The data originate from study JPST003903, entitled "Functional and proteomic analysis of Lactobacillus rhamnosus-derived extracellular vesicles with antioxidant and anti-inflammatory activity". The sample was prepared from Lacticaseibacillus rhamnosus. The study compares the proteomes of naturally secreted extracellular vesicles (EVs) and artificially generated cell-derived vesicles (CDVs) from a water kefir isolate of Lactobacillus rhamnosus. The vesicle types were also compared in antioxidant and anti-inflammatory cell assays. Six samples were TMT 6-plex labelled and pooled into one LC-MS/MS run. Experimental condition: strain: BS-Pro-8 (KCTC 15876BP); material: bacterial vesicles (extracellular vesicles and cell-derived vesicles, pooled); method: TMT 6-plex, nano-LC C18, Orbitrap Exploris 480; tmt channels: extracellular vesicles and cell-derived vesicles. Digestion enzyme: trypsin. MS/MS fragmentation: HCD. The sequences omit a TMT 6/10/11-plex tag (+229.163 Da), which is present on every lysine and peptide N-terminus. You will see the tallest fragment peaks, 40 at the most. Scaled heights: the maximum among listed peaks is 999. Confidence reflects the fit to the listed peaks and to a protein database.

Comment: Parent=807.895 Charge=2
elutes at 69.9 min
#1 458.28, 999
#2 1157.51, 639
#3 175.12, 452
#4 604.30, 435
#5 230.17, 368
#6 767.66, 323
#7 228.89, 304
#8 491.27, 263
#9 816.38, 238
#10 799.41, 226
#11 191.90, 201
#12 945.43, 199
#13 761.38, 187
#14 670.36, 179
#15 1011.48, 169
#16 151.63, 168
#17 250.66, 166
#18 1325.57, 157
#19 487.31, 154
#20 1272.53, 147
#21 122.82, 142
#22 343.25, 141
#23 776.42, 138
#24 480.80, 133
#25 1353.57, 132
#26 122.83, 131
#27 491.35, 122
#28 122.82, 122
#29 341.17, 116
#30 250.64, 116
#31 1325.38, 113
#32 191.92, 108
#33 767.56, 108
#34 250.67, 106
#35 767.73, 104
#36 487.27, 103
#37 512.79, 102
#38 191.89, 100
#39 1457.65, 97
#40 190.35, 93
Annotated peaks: y1 +R 175.12; y5 604.30; y7 +PD 816.38; y8 +E 945.43; y10 +PD 1157.51; y11 +D 1272.53; b1 +I 343.25; b2 +D 458.28; b4 +PD 670.36; b5 +E 799.41; b7 +PD 1011.48; whole tag 230.17
Match: IDPDEPDSINDR [secure, 99%]
Mods: only the fixed ones; Formula: C64[13C]4H108N17[15N]O27; Theoretical neutral mass: 1613.7736 Da; Intensity explained: 51%; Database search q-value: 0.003; Species: Lacticaseibacillus rhamnosus; Measured neutral mass: 1613.775 Da; Peptide ends: one end was not made by the enzyme; Order not shown by the fragments: P3-D4, P6-D7, S8-D11